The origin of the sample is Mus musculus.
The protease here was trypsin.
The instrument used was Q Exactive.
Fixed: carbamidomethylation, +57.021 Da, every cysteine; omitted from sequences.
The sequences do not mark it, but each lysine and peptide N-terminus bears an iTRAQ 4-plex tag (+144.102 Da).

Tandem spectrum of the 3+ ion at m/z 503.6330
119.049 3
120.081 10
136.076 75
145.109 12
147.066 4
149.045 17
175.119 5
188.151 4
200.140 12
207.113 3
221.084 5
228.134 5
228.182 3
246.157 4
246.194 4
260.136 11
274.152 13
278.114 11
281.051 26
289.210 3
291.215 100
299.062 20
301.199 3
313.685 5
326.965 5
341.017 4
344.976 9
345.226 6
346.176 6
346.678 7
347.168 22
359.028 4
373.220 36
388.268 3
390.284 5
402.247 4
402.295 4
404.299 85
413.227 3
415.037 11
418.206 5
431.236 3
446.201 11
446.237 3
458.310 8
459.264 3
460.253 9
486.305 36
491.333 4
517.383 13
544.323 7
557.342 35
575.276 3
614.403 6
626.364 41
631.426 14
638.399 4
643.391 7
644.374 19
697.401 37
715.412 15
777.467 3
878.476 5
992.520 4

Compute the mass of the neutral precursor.
Using (m/z − 1.00728) × 3, the mass is 1507.877 Da.

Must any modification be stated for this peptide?
Nope.

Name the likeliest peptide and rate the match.
* EVIASAYNIIK (0.99)

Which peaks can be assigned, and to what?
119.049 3 n/a
120.081 10 n/a
136.076 75 immonium Y
145.109 12 tag ion
147.066 4 n/a
149.045 17 n/a
175.119 5 n/a
188.151 4 n/a
200.140 12 int. NI-CO
207.113 3 n/a
221.084 5 n/a
228.134 5 int. NI
228.182 3 n/a
246.157 4 a_1
246.194 4 n/a
260.136 11 n/a
274.152 13 b_1
278.114 11 int. YN
281.051 26 n/a
289.210 3 n/a
291.215 100 y_1
299.062 20 n/a
301.199 3 n/a
313.685 5 n/a
326.965 5 n/a
341.017 4 n/a
344.976 9 n/a
345.226 6 a_2
346.176 6 n/a
346.678 7 n/a
347.168 22 n/a
359.028 4 n/a
373.220 36 b_2
388.268 3 n/a
390.284 5 n/a
402.247 4 n/a
402.295 4 n/a
404.299 85 y_2
413.227 3 n/a
415.037 11 n/a
418.206 5 n/a
431.236 3 n/a
446.201 11 n/a
446.237 3 n/a
458.310 8 a_3
459.264 3 n/a
460.253 9 n/a
486.305 36 b_3
491.333 4 n/a
517.383 13 y_3
544.323 7 n/a
557.342 35 b_4
575.276 3 n/a
614.403 6 y_4-NH3
626.364 41 b_5-H2O
631.426 14 y_4
638.399 4 n/a
643.391 7 n/a
644.374 19 b_5
697.401 37 b_6-H2O
715.412 15 b_6
777.467 3 y_5-NH3
878.476 5 b_7
992.520 4 b_8

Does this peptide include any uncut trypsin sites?
Count: 0.

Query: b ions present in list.
b1, b2, b3, b4, b5, b6, b7 and b8.